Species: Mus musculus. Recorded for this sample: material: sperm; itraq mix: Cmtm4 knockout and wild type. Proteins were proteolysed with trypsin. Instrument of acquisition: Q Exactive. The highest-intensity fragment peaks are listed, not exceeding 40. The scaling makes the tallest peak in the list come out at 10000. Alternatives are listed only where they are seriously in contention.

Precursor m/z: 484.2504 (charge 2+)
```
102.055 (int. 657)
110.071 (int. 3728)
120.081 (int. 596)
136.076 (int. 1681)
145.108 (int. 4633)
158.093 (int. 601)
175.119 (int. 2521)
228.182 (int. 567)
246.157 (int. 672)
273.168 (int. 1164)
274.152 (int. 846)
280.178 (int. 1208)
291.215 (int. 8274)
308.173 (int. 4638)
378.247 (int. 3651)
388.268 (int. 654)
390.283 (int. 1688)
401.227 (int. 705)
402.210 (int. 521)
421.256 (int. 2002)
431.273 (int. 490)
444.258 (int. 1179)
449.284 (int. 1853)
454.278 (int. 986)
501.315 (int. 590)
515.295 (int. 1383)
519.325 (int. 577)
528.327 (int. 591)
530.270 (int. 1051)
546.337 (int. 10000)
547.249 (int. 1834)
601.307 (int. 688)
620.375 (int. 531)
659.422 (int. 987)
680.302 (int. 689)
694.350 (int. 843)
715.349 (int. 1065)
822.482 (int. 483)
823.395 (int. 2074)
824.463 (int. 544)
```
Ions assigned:
m/z 175.12: y1 +R
m/z 421.26: y3 +FV
m/z 694.35: y6 +ASD
m/z 274.15: b1 +[+144.1021]-E
m/z 547.25: b4 +ASD
m/z 158.09: y1-NH3
m/z 246.16: a1
m/z 102.06: imm E
m/z 120.08: imm F
m/z 145.11: cleaved tag
Candidate: [+144.1021]-EASDFVR (strong)
Precursor error: -3.1 ppm | Explained intensity: 22% | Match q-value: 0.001 | Protein match: Solute carrier family 25 member 36 (Slc25a36, Q922G0) | Protein's organism: Mus musculus | Neutral mass: 966.486 Da